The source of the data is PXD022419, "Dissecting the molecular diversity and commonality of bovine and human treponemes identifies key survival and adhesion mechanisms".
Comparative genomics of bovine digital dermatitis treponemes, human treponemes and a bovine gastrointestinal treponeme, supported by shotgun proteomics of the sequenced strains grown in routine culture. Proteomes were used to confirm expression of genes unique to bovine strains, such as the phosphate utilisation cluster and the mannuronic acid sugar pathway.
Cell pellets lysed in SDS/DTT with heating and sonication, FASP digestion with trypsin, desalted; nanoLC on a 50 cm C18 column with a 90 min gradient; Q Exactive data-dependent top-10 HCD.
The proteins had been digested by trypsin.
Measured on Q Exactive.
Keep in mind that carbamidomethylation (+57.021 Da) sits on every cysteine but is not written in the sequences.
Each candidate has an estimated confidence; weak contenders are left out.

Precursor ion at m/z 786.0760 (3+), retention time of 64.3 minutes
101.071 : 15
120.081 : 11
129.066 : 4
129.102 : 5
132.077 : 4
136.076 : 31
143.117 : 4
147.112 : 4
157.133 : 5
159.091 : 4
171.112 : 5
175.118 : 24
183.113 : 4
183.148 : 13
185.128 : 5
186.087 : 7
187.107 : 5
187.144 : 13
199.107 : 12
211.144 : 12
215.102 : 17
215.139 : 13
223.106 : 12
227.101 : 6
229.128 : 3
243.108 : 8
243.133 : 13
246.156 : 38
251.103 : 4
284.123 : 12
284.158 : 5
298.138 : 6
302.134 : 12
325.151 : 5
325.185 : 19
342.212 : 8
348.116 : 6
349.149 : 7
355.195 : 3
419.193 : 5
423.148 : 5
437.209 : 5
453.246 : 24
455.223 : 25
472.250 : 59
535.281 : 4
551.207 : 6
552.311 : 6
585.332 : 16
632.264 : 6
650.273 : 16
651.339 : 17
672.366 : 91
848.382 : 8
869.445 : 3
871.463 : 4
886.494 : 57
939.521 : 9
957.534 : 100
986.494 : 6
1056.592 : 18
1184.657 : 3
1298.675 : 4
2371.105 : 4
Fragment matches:
y1 175.118
y2 246.156
y4 472.250
y5 585.332
y6 672.366
y8 886.494
y9 957.534
y10 1056.592
y11 1184.657
b2 215.102
b3 302.134
b6 650.273
b8 848.382
y2-NH3 229.128
y4-NH3 455.223
y9-H2O 939.521
b3-H2O 284.123
b6-H2O 632.264
a2 187.107
int VA-CO 143.117
int VA 171.112
int PL-CO 183.148
int GQ 186.087
int TI-CO 187.144
int PT 199.107
int PL 211.144
int TI 215.139
int SY-CO 223.106
int PE 227.101
int NQ 243.108
int SY 251.103
int PEA 298.138
int PLN 325.185
int YGQ 349.149
int DSYG 423.148
int PLNQ 453.246
int PLNQV 552.311
immonium Q 101.071
immonium Y 136.076
Sequences that fit: {"VDSYGQPTPLNQVATISIPEAR": "very strong"}
Monoisotopic mass: 2355.2070 Da; Explained intensity: 84%; Bonds covered: 13 of 21; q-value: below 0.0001; Precursor neutral mass: 2355.206 Da; Residues the ladder does not order: V1-D2, Y4-Q6, P7-T8, P9-N11, T15-I16, P19-E20